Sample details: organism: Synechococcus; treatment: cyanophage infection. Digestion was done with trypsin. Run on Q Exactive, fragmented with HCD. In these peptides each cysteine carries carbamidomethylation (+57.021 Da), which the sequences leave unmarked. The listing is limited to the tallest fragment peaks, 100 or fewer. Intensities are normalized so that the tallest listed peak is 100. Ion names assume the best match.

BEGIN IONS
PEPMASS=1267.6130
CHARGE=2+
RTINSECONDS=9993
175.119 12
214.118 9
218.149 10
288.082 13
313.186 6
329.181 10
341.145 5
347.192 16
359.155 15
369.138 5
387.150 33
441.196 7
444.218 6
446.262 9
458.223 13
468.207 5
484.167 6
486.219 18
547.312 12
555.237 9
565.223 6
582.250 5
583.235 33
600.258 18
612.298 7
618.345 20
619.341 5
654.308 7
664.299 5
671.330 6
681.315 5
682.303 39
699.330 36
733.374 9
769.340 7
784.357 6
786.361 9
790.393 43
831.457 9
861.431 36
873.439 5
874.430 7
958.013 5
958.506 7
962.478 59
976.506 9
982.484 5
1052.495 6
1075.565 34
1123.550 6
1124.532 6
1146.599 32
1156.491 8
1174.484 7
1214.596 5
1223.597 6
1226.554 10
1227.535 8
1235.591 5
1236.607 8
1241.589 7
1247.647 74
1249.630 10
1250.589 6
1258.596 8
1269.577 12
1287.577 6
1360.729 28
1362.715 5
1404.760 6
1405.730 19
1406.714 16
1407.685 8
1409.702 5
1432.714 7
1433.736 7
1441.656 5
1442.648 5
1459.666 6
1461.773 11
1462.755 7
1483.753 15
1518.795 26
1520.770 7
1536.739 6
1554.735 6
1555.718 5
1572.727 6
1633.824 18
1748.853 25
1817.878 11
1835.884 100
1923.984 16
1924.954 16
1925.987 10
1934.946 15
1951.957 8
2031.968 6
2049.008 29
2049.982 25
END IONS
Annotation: int VN = 214.118, y2 = 218.149, b3 = 288.082, int VVN = 313.186, y3-H2O = 329.181, y3 = 347.192, a4 = 359.155, b4-H2O = 369.138, b4 = 387.150, y4 = 446.262, a5 = 458.223, b5-H2O = 468.207, b5 = 486.219, y5 = 547.312, b6-H2O = 582.250, b6-NH3 = 583.235, b6 = 600.258, y6 = 618.345, a7 = 671.330, b7-H2O = 681.315, b7-NH3 = 682.303, b7 = 699.330, y7 = 733.374, b8-NH3 = 769.340, b8 = 786.361, y8 = 790.393, y9 = 861.431, y10 = 962.478, y11 = 1075.565, y12 = 1146.599, b12 = 1174.484, y13 = 1247.647, prec-H2O²⁺ = 1258.596, b13 = 1287.577, y14 = 1360.729, b15 = 1459.666, y15 = 1461.773, y16 = 1518.795, b16-H2O = 1554.735, b16-NH3 = 1555.718, b16 = 1572.727, y17 = 1633.824, y18 = 1748.853, y19-H2O = 1817.878, y19 = 1835.884, y20 = 1934.946, y21-NH3 = 2031.968, y21 = 2049.008
Top hit: GDDVVNVSDDGTITALTAGDATVEAK (very strong)
Modifications: none; Mass error: +3.3 ppm; Precursor neutral mass: 2533.211 Da